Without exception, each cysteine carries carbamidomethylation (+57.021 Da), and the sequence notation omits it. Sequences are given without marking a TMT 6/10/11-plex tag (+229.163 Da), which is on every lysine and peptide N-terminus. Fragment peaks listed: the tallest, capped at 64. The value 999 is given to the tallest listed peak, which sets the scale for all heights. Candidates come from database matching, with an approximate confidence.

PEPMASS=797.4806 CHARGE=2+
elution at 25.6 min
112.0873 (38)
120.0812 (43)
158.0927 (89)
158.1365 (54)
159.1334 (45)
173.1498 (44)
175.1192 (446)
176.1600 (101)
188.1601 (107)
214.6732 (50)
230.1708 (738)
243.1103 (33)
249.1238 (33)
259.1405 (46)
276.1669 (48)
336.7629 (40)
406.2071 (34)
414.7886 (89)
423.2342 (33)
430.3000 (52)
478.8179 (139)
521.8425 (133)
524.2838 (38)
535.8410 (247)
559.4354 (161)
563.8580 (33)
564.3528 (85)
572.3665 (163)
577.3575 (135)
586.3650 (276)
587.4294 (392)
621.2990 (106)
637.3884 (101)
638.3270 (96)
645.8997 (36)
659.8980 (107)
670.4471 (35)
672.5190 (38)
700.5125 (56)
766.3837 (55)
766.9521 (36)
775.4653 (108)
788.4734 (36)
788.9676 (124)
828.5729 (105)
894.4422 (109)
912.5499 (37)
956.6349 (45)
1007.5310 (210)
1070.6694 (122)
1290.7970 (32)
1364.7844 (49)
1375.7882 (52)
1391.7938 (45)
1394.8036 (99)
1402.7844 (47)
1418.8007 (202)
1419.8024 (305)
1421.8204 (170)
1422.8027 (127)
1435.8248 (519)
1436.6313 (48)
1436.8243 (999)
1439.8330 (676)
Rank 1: KIQQNTFTR
Match confidence: 99%
Runners-up: nothing close
Modified residues: only the fixed ones
Molecular formula: C65[13C]8H122N18[15N]2O19
Error: +3.9 ppm
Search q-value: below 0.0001
Residues whose order the peaks leave open: none
Identified fragments: 112.0873 [immonium R-NH3], 120.0812 [immonium F], 158.0927 [y1-NH3], 175.1192 [y1], 230.1708 [cleaved tag], 259.1405 [y2-NH3], 276.1669 [y2], 406.2071 [y3-NH3], 423.2342 [y3], 478.8179 [b4++], 524.2838 [y4], 535.8410 [b5++], 559.4354 [a1], 577.3575 [b6-H2O++], 586.3650 [b6++], 587.4294 [b1], 621.2990 [y5-NH3], 638.3270 [y5], 659.8980 [b7++], 672.5190 [a2], 700.5125 [b2], 766.3837 [y6], 788.4734 [precursor-H2O++], 788.9676 [precursor-NH3++], 828.5729 [b3], 894.4422 [y7], 956.6349 [b4], 1007.5310 [y8], 1070.6694 [b5]

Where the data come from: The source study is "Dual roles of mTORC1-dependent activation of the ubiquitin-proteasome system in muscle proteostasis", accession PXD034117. The sample under study is from Mus musculus. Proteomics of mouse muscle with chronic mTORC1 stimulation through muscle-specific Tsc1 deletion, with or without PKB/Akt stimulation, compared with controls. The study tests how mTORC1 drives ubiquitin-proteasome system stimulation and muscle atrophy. The sample: material: skeletal muscle. The proteins had been digested by trypsin. Analysis was carried out on Q Exactive HF.